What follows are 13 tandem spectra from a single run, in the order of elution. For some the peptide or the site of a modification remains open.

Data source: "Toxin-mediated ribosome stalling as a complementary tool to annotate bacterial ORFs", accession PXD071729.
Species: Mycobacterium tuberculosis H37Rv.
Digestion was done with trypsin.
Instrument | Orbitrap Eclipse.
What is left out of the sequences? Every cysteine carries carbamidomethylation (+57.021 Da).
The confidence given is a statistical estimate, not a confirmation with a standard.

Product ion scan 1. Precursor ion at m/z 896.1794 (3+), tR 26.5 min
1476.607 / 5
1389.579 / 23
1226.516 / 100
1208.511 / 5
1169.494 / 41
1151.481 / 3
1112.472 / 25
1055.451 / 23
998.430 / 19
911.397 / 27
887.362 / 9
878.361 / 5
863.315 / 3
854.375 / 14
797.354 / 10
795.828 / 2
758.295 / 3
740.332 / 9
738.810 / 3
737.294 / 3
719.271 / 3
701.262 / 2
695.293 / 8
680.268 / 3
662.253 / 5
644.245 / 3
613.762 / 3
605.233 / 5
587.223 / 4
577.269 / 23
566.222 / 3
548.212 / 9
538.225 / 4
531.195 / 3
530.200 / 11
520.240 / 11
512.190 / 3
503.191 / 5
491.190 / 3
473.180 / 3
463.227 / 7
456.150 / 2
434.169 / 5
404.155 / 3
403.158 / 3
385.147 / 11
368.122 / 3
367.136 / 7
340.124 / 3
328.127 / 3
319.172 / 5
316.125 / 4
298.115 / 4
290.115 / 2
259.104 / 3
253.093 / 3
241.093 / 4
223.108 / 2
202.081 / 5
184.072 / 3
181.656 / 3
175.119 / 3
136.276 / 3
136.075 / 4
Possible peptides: unidentified

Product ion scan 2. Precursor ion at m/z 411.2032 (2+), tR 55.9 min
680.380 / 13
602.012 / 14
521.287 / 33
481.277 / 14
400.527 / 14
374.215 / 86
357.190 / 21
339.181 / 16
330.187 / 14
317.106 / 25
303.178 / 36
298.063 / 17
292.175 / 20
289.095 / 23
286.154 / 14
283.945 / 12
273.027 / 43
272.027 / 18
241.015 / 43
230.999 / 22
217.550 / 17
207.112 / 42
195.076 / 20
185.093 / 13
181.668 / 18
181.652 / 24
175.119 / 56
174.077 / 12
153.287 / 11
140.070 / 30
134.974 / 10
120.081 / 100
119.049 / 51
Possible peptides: unidentified

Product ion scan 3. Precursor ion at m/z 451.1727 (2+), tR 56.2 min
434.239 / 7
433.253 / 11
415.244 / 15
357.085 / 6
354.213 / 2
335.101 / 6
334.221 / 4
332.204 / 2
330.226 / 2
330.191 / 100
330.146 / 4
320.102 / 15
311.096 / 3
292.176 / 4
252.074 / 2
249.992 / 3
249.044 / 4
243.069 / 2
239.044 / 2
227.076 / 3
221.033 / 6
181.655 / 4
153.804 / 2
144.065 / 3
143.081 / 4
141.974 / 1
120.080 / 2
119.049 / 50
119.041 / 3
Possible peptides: unassigned

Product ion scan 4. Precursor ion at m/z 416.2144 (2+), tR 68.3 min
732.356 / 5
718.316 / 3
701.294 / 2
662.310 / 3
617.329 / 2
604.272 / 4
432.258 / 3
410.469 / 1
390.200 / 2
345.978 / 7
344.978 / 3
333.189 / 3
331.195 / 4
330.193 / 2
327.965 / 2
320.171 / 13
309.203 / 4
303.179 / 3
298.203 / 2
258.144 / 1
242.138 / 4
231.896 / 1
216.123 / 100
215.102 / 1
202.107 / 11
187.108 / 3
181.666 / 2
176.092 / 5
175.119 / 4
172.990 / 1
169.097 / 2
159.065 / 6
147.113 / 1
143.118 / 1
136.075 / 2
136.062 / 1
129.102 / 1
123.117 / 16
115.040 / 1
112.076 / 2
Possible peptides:
1. VDVQNEK	55%
Assigned peaks: y1-H2O = 129.102 | y1 = 147.113 | a2 = 187.108 | b2 = 215.102 | y2-H2O = 258.144 | y3 = 390.200 | y5 = 617.329 | y6 = 732.356

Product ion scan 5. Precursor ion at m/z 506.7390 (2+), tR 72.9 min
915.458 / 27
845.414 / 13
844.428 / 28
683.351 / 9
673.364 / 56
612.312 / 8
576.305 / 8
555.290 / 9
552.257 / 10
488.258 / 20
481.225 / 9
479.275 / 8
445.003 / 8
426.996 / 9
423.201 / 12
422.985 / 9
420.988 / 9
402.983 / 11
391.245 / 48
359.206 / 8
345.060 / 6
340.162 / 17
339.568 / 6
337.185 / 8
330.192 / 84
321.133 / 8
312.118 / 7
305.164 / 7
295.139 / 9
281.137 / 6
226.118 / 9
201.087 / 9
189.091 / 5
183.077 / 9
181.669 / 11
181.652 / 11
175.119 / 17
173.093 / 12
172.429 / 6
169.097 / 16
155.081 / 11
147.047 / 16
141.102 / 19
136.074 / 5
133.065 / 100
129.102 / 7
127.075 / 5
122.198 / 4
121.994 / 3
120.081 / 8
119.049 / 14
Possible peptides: none found

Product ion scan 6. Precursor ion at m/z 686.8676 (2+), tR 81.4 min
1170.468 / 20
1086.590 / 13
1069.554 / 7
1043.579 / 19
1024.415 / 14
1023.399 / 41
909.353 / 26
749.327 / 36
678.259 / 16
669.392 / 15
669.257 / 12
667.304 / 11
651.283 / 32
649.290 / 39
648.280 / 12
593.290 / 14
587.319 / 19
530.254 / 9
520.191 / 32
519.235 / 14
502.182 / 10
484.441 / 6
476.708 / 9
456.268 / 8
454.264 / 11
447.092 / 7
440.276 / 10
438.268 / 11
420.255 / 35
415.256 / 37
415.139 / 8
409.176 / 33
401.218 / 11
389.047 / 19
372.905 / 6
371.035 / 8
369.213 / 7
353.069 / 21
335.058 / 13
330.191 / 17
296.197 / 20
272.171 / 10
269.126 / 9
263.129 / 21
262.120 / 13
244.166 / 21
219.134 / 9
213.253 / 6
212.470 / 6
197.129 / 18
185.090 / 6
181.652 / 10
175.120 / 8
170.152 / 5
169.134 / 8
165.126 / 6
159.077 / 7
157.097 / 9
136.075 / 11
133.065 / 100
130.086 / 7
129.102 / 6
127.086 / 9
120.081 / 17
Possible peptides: unknown
Seems to contain ions of: TTFNCTESCPR, charge 2, m/z 686.79; its peaks: y1 = 175.120 | y2 = 272.171 | y4 = 519.235 | y5 = 648.280 | y6 = 749.327 | y7 = 909.353 | y8 = 1023.399 | y9 = 1170.468

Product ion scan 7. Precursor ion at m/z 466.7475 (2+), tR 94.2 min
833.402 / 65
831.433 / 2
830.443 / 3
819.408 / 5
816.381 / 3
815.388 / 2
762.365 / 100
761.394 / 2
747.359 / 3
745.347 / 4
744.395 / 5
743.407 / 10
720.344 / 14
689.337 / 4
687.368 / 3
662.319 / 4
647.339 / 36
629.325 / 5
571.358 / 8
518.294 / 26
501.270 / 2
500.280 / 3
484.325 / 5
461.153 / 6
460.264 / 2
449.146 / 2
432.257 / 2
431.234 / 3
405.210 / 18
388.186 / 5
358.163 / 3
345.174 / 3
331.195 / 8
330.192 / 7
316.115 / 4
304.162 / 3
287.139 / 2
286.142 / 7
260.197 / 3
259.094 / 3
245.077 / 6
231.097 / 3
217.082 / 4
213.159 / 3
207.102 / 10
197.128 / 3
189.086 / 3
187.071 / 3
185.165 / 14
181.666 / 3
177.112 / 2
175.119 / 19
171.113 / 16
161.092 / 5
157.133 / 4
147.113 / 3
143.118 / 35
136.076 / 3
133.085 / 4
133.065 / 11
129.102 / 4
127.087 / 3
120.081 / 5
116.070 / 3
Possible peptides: no reliable match
Seems to contain ions of: VADELTER, charge 2, m/z 466.74; its peaks: b2 = 171.113 | y1 = 175.119 | b3 = 286.142 | y2 = 304.162 | y3 = 405.210 | y4 = 518.294 | y5 = 647.339 | y6 = 762.365 | y7 = 833.402

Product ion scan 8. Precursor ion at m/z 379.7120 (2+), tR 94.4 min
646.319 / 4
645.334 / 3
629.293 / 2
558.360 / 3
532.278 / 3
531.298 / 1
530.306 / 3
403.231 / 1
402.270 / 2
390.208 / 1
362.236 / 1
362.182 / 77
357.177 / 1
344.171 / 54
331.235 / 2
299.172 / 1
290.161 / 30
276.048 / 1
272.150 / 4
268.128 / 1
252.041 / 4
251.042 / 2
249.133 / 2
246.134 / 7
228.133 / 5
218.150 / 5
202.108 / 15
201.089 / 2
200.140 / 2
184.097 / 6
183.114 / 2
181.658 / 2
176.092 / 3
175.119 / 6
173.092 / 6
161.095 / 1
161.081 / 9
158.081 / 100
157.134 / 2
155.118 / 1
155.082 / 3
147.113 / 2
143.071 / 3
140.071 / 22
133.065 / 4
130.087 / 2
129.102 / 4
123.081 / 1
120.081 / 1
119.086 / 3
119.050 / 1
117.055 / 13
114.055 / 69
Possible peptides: no reliable match

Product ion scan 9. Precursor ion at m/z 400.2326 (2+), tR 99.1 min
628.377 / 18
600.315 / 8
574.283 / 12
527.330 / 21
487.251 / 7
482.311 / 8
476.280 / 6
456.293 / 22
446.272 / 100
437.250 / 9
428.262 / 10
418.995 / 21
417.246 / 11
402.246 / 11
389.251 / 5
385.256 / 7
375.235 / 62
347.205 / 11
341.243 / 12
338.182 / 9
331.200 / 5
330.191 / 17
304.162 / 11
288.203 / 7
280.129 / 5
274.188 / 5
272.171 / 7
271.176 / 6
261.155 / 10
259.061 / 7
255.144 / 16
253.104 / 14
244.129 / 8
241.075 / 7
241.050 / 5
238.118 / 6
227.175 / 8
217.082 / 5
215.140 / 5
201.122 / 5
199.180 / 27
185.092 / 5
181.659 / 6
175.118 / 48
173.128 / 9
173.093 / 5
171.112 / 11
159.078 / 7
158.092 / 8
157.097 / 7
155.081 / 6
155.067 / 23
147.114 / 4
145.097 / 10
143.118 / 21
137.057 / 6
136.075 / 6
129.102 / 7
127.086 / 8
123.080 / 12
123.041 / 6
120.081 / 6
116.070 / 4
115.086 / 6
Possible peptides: unknown

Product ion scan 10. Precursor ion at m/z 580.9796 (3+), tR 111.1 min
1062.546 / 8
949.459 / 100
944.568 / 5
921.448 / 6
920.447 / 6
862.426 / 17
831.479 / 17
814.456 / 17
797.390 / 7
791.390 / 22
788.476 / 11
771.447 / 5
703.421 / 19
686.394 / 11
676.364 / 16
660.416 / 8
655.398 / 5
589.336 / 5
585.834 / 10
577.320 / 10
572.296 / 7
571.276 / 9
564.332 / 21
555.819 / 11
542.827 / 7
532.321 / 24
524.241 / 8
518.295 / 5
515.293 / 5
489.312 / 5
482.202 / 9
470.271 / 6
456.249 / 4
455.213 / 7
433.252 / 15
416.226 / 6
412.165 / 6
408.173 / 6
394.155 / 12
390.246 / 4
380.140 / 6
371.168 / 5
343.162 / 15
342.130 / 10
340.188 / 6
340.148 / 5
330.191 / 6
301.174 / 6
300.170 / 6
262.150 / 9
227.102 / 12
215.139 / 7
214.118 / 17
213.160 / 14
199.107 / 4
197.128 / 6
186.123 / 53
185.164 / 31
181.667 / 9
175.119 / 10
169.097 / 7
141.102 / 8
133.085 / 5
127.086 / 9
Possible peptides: no peptide assigned
Seems to contain ions of: VLSADSALTER, charge 2, m/z 581.31; its peaks: y1 = 175.119 | b2 = 213.160 | y4 = 518.295 | y6 = 676.364 | y7 = 791.390 | y8 = 862.426 | y9 = 949.459 | y10 = 1062.546

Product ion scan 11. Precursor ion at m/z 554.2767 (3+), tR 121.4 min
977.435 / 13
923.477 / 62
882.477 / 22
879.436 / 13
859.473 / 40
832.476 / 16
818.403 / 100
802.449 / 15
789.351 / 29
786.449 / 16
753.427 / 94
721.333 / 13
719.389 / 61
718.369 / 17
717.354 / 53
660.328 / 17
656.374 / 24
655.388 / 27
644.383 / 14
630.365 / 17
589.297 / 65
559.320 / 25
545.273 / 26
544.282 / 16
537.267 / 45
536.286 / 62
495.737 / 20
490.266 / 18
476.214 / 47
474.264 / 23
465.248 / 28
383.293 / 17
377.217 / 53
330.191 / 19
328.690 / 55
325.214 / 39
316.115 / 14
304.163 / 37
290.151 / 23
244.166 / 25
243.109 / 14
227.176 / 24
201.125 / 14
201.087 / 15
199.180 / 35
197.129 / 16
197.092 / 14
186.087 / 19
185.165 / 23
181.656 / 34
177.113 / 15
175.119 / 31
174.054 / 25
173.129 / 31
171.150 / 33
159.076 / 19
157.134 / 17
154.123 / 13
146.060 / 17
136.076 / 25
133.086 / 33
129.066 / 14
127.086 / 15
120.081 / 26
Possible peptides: no peptide assigned

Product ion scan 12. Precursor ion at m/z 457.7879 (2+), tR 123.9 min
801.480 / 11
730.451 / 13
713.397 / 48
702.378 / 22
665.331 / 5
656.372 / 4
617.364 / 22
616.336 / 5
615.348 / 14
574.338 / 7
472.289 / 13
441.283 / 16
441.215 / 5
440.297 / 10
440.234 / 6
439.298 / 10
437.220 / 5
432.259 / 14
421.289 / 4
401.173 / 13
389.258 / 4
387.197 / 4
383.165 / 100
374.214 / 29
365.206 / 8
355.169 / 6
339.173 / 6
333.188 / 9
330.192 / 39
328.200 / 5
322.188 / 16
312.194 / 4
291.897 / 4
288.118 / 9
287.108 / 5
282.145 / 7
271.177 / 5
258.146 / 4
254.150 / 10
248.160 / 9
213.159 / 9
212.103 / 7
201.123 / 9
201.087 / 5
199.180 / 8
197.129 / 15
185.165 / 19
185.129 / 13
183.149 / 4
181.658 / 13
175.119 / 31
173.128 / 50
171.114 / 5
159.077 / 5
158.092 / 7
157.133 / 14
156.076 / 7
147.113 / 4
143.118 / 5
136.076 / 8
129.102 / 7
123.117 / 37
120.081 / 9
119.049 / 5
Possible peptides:
1. IAIGGATLAK	75%
Assigned peaks: y1-H2O = 129.102 | y1 = 147.113 | a2 = 157.133 | b2 = 185.129 | y2-NH3 = 201.123 | y7 = 617.364 | y8 = 730.451 | y9 = 801.480

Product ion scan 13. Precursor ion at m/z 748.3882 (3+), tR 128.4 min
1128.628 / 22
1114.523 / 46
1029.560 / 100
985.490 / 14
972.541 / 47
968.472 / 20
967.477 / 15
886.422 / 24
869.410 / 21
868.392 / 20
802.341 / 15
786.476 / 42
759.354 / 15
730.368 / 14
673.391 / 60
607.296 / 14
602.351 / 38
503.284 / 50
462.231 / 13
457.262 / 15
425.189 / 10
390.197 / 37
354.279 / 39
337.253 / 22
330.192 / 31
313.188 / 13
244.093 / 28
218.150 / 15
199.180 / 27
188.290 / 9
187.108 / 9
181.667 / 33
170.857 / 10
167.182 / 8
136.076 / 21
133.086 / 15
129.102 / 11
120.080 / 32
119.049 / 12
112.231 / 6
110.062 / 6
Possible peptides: no reliable match
Seems to contain ions of: IIAQEDDTVEVGGELAVIGDAK, charge 3, m/z 748.05; its peaks: y2 = 218.150 | y4 = 390.197 | y5 = 503.284 | y6 = 602.351 | y7 = 673.391 | y8 = 786.476 | y10 = 972.541 | b9 = 985.490 | y11 = 1029.560 | b10 = 1114.523 | y12 = 1128.628